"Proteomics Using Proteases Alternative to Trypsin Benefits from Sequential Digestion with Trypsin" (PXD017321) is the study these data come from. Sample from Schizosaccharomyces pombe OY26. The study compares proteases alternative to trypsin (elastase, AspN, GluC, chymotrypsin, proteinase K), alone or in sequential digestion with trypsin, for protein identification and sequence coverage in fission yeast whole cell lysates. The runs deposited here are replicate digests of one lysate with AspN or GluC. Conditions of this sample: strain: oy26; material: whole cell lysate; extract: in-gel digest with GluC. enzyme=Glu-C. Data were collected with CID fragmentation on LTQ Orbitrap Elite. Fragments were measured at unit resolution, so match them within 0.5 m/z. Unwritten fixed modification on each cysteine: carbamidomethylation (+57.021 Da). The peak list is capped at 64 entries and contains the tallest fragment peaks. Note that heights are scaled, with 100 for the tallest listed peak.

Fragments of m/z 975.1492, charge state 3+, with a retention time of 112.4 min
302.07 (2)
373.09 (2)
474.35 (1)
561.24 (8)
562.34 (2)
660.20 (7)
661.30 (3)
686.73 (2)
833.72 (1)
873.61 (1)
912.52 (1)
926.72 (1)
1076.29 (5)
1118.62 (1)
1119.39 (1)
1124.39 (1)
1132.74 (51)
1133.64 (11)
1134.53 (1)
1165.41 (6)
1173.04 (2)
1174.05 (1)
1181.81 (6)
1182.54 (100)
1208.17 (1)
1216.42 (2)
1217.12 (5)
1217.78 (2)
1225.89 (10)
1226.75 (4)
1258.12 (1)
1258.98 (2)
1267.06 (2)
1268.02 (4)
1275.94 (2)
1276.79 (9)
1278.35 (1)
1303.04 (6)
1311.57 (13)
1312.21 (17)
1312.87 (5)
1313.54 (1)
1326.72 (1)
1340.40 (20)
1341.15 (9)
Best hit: IRGTPMSVGTLEEIIDDDHAIVSTAGPE (prob. 0.90)
Molecular formula: C124H203N33O46S
Calculated monoisotopic mass: 2922.4281 Da
Matched intensity: 68%
Backbone bonds with an ion: 7 of 27
Species: Schizosaccharomyces pombe
Fragment ions:
* 302.07 = y3
* 373.09 = y4
* 561.24 = y6
* 562.34 = y6 isotope
* 660.20 = y7
* 661.30 = y7 isotope
* 1076.29 = b20++
* 1132.74 = b21++
* 1173.04 = b22-H2O++
* 1182.54 = b22++
* 1225.89 = b23++
* 1267.06 = b24-H2O++
* 1275.94 = b24++
* 1311.57 = b25++
* 1340.40 = b26++